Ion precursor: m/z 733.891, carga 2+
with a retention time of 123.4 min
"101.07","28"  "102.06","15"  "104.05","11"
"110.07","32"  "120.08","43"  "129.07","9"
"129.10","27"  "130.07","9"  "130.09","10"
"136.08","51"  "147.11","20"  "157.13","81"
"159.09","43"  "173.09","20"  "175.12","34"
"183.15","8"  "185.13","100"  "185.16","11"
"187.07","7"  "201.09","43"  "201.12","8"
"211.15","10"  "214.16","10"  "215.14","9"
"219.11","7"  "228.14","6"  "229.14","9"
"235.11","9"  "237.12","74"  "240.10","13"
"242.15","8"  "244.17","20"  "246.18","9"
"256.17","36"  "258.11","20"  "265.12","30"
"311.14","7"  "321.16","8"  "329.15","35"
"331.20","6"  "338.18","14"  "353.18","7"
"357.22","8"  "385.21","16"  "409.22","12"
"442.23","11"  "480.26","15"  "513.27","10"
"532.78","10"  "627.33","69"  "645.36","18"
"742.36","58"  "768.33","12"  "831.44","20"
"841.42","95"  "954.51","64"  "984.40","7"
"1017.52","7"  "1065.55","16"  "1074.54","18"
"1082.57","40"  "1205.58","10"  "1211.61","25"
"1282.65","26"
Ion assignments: 175.12 (y1) | 338.18 (y2) | 409.22 (y3) | 480.26 (y4) | 627.33 (y5) | 742.36 (y6) | 841.42 (y7) | 954.51 (y8) | 1082.57 (y9) | 1211.61 (y10) | 1282.65 (y11) | 185.13 (b2) | 256.17 (b3) | 385.21 (b4) | 513.27 (b5) | 321.16 (y2-NH3) | 1065.55 (y9-NH3) | 532.78 (y9-H2O 2+) | 157.13 (a2) | 357.22 (a4) | 173.09 (internal AE-CO) | 201.09 (internal AE) | 214.16 (internal QI-CO) | 219.11 (internal FA) | 235.11 (internal AY) | 240.10 (internal EQ-H2O) | 242.15 (internal QI) | 258.11 (internal EQ) | 311.14 (internal AEQ-H2O) | 329.15 (internal AEQ) | 442.23 (internal LAEQ) | 101.07 (Q immonium) | 102.06 (E immonium) | 120.08 (F immonium) | 136.08 (Y immonium)
Possible peptides:
  ALAEQIVDFAAYR 99%
Modified residues: none | Share of listed intensity explained: 69% | Cleavages seen: 11 of 12 | Protein: Nucleolar protein 58 (NOP58, Q59S06) | Residues: 257-269 | Precursor neutral mass: 1465.767 Da

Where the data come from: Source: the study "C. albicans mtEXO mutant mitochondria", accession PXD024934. Source organism: Candida albicans. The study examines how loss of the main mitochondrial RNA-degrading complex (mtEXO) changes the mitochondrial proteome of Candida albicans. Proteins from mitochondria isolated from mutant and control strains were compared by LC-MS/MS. Sample details: material: isolated mitochondria; extract: FASP trypsin digest. Enzyme used for proteolysis: trypsin. Fragmentation: HCD; instrument: LTQ Orbitrap Elite.